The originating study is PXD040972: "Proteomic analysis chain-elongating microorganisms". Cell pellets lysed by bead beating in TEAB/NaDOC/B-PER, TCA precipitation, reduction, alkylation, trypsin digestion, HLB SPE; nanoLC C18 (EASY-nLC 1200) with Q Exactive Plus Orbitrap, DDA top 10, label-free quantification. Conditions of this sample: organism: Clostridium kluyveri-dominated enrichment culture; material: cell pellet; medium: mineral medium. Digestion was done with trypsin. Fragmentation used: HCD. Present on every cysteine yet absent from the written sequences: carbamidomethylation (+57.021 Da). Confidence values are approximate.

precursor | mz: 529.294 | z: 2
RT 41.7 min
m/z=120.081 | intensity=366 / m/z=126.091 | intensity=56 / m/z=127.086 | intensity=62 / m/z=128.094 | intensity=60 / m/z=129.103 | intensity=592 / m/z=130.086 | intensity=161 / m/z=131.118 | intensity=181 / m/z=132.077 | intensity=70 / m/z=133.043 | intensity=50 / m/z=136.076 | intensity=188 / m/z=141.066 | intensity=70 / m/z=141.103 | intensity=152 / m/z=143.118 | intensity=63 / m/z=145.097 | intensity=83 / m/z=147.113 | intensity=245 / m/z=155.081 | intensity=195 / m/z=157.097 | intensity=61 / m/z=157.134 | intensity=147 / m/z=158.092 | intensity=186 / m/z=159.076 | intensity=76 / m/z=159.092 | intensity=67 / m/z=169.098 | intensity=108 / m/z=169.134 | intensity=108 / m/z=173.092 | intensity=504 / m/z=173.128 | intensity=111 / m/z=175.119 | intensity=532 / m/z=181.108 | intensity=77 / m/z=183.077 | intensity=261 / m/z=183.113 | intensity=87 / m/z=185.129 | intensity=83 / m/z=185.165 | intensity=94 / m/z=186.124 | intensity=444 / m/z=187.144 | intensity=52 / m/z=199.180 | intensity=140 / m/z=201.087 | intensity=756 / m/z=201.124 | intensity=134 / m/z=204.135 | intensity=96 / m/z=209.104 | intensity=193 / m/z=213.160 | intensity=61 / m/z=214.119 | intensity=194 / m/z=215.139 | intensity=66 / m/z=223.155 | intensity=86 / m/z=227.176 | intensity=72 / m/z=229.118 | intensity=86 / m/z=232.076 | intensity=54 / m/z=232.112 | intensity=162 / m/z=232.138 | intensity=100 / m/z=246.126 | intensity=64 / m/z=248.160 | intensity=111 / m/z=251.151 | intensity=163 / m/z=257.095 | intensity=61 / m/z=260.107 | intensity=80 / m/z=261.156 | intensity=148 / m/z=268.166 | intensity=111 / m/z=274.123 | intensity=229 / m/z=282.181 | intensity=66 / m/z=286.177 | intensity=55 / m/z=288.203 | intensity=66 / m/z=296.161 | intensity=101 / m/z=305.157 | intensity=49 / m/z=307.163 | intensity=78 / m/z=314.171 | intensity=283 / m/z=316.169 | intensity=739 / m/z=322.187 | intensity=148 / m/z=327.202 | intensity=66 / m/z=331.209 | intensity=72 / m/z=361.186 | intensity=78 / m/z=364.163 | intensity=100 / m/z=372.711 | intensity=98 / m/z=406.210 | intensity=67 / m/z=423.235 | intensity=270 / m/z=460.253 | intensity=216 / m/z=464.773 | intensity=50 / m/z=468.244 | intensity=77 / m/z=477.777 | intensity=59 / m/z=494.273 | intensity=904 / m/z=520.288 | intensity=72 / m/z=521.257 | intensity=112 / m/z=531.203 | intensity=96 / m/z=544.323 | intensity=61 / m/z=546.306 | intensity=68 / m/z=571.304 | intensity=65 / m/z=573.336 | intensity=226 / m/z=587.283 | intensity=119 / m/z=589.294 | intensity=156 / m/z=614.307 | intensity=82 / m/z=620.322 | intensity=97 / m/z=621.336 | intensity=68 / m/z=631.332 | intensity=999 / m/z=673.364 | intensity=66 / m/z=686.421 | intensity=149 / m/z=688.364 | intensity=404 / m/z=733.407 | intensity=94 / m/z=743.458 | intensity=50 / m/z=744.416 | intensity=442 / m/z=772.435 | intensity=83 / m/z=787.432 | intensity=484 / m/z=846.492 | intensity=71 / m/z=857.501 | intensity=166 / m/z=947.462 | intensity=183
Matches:
- E[Methyl]GLLHATFR [favoured]
Precursor neutral mass: 1056.573 Da
Peak identities:
120.081  Imm-F
158.092  y1-NH3
173.092  a2
175.119  y1
181.108  internal HA-CO
183.077  b2-H2O
199.180  internal LL-CO
201.087  b2
209.104  internal HA
223.155  internal LH-CO
227.176  internal LL
251.151  internal LH
286.177  a3
296.161  b3-H2O
307.163  y5-H2O(2+)
314.171  b3
316.169  y5(2+)
322.187  y2
372.711  y6(2+)
406.210  y3-NH3
423.235  y3
494.273  y4
520.288  parent-H2O(2+)
546.306  b5-H2O
614.307  y5-NH3
631.332  y5
744.416  y6
857.501  y7